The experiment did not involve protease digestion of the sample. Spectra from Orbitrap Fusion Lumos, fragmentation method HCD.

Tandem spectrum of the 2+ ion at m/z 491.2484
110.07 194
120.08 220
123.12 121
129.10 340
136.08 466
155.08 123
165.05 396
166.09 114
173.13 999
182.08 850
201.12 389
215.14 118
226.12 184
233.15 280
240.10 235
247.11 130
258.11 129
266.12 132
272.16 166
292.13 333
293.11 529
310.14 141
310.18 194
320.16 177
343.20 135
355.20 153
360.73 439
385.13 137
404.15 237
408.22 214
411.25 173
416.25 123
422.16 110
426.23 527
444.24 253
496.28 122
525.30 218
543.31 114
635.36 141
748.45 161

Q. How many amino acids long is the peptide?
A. Peptide length = 9 residues.

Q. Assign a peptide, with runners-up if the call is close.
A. TVATAVEQY
Est. probability: 0.99

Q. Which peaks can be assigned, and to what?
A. 136.08 is Imm-Y, 173.13 is a2, 182.08 is y1, 201.12 is b2, 240.10 is internal EQ-H2O, 258.11 is internal EQ, 272.16 is b3, 292.13 is y2-H2O, 293.11 is y2-NH3, 310.14 is y2, 343.20 is internal VATA, 355.20 is b4-H2O, 416.25 is a5, 422.16 is y3-NH3, 426.23 is b5-H2O, 444.24 is b5, 525.30 is b6-H2O, 543.31 is b6

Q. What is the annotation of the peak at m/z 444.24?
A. Ion b5 is the peak at m/z 444.24: the first 5 residues (TVATA), charge 1+.

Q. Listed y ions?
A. y1 and y2.

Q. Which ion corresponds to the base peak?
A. m/z 173.13: a2, the first 2 residues (TV), charge 1+, minus CO.